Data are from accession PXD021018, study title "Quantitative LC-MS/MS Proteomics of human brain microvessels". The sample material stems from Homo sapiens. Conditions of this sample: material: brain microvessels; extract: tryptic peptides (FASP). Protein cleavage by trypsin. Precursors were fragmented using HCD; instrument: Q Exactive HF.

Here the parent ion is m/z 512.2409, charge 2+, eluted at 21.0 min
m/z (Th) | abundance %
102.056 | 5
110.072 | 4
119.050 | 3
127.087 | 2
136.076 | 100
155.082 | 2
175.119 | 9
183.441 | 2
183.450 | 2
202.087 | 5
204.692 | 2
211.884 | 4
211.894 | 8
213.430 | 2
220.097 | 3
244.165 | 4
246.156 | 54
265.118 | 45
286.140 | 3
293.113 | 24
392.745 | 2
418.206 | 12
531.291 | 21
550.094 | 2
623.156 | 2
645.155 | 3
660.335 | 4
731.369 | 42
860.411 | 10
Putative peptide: YEAELGDAR
P(correct): 0.99
Modified residues: none
Formula: C43H66N12O17
Precursor mass error: +0.3 ppm
Matched intensity: 86%
Bond coverage: 7 of 8
Observed mass: 1022.467 Da
Peptide ends: one end was not made by the enzyme
Fragment annotation: 175.119 (y1 +R); 246.156 (y2 +A); 418.206 (y4 +GD); 531.291 (y5 +L); 660.335 (y6 +E); 731.369 (y7 +A); 860.411 (y8 +E); 293.113 (b2 +YE); 265.118 (a2); 286.140 (int(LGD)); 102.056 (imm E); 136.076 (imm Y)